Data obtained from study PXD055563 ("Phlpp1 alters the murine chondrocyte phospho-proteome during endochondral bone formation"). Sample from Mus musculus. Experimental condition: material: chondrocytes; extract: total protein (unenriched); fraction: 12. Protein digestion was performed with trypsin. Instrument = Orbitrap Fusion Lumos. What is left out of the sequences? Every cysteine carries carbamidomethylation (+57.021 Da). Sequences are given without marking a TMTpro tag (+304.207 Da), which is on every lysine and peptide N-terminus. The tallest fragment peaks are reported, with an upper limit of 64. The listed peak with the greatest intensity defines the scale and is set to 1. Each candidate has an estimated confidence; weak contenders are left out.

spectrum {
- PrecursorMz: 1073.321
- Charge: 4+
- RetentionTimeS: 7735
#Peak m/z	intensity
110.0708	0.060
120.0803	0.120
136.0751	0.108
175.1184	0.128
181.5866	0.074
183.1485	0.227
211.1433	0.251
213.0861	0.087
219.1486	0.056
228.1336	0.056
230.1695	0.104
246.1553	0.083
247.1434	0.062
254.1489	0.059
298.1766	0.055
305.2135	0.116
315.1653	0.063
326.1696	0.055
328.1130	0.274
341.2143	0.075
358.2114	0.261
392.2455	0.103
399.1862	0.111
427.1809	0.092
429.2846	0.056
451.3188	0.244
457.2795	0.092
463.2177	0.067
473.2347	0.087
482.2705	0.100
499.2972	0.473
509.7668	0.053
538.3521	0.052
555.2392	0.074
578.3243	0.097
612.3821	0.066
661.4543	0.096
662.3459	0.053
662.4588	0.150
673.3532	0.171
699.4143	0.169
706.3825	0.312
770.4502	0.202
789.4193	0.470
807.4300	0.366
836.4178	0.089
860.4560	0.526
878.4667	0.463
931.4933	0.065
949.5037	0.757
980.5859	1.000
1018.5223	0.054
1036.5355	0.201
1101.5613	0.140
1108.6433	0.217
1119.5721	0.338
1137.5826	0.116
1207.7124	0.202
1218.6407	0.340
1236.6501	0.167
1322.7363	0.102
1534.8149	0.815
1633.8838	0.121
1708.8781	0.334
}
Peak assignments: 120.0803 is imm(F), 136.0751 is imm(Y), 175.1184 is y1+, 183.1485 is int PI-CO, 211.1433 is int PI, 213.0861 is int PD, 219.1486 is int FV-CO, 228.1336 is int NL, 246.1553 is y2+, 247.1434 is int FV, 254.1489 is int PGV, 298.1766 is int SLP, 305.2135 is whole tag, 315.1653 is int SNL, 328.1130 is int PDD, 358.2114 is int PIF, 392.2455 is b1+, 427.1809 is int DVPD, 457.2795 is int PIFV, 463.2177 is int FVTD, 482.2705 is y5-NH3+, 499.2972 is y5+, 555.2392 is int PDDVQ, 578.3243 is b2+, 612.3821 is y6+, 673.3532 is int PIFVTD, 699.4143 is y7+, 706.3825 is b3+, 770.4502 is y8+, 789.4193 is b4-H2O+, 807.4300 is b4+, 860.4560 is b5-H2O+, 878.4667 is b5+, 931.4933 is b6-H2O+, 949.5037 is b6+, 980.5859 is y10+, 1018.5223 is b7-H2O+, 1036.5355 is b7+, 1108.6433 is y11+, 1119.5721 is b8-H2O+, 1137.5826 is b8+, 1207.7124 is y12+, 1218.6407 is b9-H2O+, 1236.6501 is b9+, 1322.7363 is y13+, 1534.8149 is y15+, 1633.8838 is y16+, 1708.8781 is b14+
Best hit: SWQTAASTVSASNLIYPIFVTDVPDDVQPIASLPGVAR
Probability correct: 0.99
Competing matches: nothing close
PTMs: only the fixed ones
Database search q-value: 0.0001
Taxon: Mus musculus
Observed mass: 4289.255 Da
Stretches of unproven order: S10-L14, I15-D22, P24-D25, P29-I30, P34-V36